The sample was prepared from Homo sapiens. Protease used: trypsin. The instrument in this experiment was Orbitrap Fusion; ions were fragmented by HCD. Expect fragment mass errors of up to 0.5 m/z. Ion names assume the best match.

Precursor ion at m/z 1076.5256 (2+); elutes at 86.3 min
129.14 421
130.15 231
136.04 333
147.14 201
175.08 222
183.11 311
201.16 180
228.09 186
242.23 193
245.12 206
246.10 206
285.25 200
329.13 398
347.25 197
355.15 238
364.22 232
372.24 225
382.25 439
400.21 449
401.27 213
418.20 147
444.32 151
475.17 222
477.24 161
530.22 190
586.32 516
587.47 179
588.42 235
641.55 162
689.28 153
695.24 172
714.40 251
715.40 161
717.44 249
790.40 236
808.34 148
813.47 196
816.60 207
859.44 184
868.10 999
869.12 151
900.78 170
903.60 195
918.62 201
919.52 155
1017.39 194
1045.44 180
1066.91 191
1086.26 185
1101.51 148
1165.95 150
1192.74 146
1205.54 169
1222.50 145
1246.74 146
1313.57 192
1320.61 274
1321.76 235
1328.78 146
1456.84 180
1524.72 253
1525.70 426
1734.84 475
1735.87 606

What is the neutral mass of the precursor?
Neutral mass: 2151.037 Da; formula: (m/z − 1.00728) × 2.

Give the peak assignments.
129.14 (y1-18); 147.14 (y1); 228.09 (b3-18); 246.10 (b3 or y2); 329.13 (b4-18); 347.25 (y3); 400.21 (b5-18); 418.20 (b5); 475.17 (y4); 588.42 (y5); 717.44 (y6); 816.60 (y7); 868.10 (y15(2+)); 903.60 (y16(2+)); 1205.54 (y10); 1320.61 (y11); 1321.76 (y11 13C); 1524.72 (y13); 1734.84 (y15); 1735.87 (y15 13C)

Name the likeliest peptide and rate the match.
SGTTAPLGFDEMEVEIQTVK
ID confidence: almost certain, 99%

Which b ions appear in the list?
b5.

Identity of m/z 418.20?
What appears at m/z 418.20 is b5, namely the first 5 residues (SGTTA), charge 1+.

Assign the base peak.
m/z 868.10 is y15(2+): the last 15 residues (PLGFDEMEVEIQTVK), charge 2+.

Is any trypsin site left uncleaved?
None.